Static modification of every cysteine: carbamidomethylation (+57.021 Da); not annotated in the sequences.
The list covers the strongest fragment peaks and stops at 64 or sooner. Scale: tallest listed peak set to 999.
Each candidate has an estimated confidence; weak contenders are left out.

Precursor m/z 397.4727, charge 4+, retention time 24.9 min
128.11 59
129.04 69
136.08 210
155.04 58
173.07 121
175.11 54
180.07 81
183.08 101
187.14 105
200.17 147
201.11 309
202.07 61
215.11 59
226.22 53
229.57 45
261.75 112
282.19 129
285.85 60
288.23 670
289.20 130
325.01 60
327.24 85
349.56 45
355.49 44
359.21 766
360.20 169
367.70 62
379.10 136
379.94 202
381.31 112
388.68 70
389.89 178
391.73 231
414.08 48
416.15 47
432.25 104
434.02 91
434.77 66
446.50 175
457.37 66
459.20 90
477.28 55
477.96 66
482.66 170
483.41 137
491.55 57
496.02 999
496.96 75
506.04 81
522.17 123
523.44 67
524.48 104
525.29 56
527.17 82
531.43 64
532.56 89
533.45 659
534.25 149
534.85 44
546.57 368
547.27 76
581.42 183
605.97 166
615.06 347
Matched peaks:
136.08,imm(Y)
175.11,y1
183.08,b2-NH3
200.17,b2
261.75,y4^2+
288.23,y2
359.21,y3
360.20,y3 isotope
482.66,b9^2+
522.17,y4
524.48,b10-H2O^2+
533.45,b10^2+
605.97,b11-H2O^2+
615.06,b11^2+
Leading candidate: AKEQLLHSGTYALR, probability 0.99
Modifications: none
Formula: C70H115N21O21
Theoretical neutral mass: 1585.8576 Da
Precursor mass error: +2.6 ppm
Backbone bonds with an ion: 6 of 13
From protein: Large ribosomal subunit protein bL20 (rplT, U1F8W7)
Residues: 35-48
Measured neutral mass: 1585.862 Da

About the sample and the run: In terms of species, the sample is from Cutibacterium granulosum DSM 20700. Digestion of the proteins employed trypsin. Peptides were fragmented with CID and the spectra were recorded on Orbitrap Fusion Lumos. Fragment masses are of low resolution, good to about 0.5 m/z.